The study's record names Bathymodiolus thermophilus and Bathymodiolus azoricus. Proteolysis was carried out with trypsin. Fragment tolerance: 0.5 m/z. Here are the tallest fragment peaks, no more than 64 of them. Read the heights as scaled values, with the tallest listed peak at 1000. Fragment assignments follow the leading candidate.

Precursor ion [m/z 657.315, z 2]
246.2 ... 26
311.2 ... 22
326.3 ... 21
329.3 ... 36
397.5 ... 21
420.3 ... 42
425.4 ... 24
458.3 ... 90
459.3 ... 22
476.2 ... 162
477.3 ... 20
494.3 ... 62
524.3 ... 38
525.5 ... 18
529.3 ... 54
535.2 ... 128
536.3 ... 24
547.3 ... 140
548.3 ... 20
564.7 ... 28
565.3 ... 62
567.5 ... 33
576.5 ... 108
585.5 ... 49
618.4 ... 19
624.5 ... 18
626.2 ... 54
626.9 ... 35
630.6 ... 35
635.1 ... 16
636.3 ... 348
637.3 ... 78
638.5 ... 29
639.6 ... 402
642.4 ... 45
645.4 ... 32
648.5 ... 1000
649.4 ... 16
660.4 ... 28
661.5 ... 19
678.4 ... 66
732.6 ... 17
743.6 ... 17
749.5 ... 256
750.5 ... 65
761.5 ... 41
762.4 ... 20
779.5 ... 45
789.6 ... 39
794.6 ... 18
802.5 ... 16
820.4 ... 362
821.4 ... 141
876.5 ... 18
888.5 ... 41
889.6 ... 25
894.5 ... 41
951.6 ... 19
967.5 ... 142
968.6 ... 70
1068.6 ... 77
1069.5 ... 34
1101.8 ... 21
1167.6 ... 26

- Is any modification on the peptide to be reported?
  None.

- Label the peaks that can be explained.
  420.3 y4, 535.2 y5 +D, 636.3 y6 +T, 749.5 y7 +I, 820.4 y8 +A, 967.5 y9 +F, 1068.6 y10 +T, 585.5 y11 2+ +T, 246.2 b3 +SGT, 494.3 b5 +TF, 565.3 b6 +A, 678.4 b7 +I, 779.5 b8 +T, 894.5 b9 +D, 951.6 b10 +G, 1167.6 b12 +TD, 618.4 y6-H2O, 576.5 y11-H2O 2+, 329.3 b4-H2O, 476.2 b5-H2O, 547.3 b6-H2O, 660.4 b7-H2O, 761.5 b8-H2O, 876.5 b9-H2O, 648.5 precursor-H2O 2+, 536.3 y5 isotope, 548.3 b6-H2O isotope, 637.3 y6 isotope, 750.5 y7 isotope, 762.4 b8-H2O isotope, 821.4 y8 isotope, 968.6 y9 isotope, 1069.5 y10 isotope

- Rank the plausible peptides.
    SGTTFAITDGTDK	99%